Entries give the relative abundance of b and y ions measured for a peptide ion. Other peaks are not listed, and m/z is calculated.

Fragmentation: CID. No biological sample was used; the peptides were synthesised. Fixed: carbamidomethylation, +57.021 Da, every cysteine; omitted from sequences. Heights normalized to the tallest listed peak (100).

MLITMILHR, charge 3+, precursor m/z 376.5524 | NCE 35
175.119 3 y1
213.135 2 y3²⁺
245.132 22 b2
269.677 1 y4²⁺
312.178 5 y2
335.197 5 y5²⁺
358.216 10 b3
385.721 8 y6²⁺
425.262 9 y3
442.263 100 y7²⁺
459.264 2 b4
498.805 56 y8²⁺
538.346 4 y4
590.304 2 b5
669.386 3 y5
770.434 1 y6

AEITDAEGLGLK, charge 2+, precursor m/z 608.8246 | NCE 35
201.087 22 b2
260.197 3 y2
314.171 16 b3
317.218 20 y3
415.219 16 b4
430.302 3 y4
452.243 2 y9²⁺
487.324 24 y5
508.785 66 y10²⁺
530.246 14 b5
573.306 9 y11²⁺
601.283 10 b6
616.366 14 y6
687.404 28 y7
730.325 16 b7
787.347 3 b8
802.430 50 y8
900.431 21 b9
903.478 100 y9
957.452 4 b10
1016.562 60 y10
1070.536 14 b11

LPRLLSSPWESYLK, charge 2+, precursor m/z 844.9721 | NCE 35
260.197 15 y2
367.245 15 b3
423.260 15 y3
480.329 10 b4
510.292 55 y4
525.808 5 b9²⁺
548.769 5 y9²⁺
590.330 10 b10²⁺
593.413 40 b5
633.846 15 b11²⁺
639.335 15 y5
661.853 10 y11²⁺
680.445 25 b6
715.377 30 b12²⁺
739.904 35 y12²⁺
767.477 55 b7
771.919 15 b13²⁺
788.430 30 y13²⁺
825.414 10 y6
922.467 40 y7
1009.499 20 y8
1050.609 35 b9
1096.531 30 y9
1179.652 100 b10
1209.615 10 y10
1266.684 35 b11
1322.699 20 y11
1429.747 65 b12
1542.832 55 b13

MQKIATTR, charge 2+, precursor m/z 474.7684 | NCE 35
175.119 14 y1
224.629 2 y4²⁺
260.106 45 b2
276.167 5 y2
286.665 2 b5²⁺
337.189 8 b6²⁺
345.219 24 y6²⁺
377.214 14 y3
388.201 14 b3
409.248 12 y7²⁺
448.251 66 y4
501.285 33 b4
561.336 83 y5
572.323 5 b5
673.370 5 b6
689.430 100 y6
774.418 4 b7
817.489 6 y7

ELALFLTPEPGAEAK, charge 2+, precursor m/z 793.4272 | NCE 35
243.134 1 b2
314.171 6 b3
347.193 2 y3
399.703 3 y8²⁺
418.230 1 y4
427.255 7 b4
475.251 2 y5
572.304 62 y6
574.324 24 b5
636.845 1 y12²⁺
672.364 3 y13²⁺
687.408 38 b6
701.346 3 y7
798.399 55 y8
899.447 100 y9
1012.531 58 y10
1014.551 17 b9
1159.599 38 y11
1239.662 3 b12
1272.683 5 y12
1343.721 1 y13
1368.705 4 b13
1439.742 2 b14

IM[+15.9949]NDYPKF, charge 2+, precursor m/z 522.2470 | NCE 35
166.086 58 y1
261.127 14 b2
294.181 12 y2
375.170 8 b3
391.234 64 y3
392.187 12 y6²⁺
439.707 100 b7²⁺
465.705 16 y7²⁺
490.197 68 b4
554.297 26 y4
653.260 36 b5
669.324 6 y5
750.313 12 b6
783.367 62 y6
878.408 12 b7
930.403 10 y7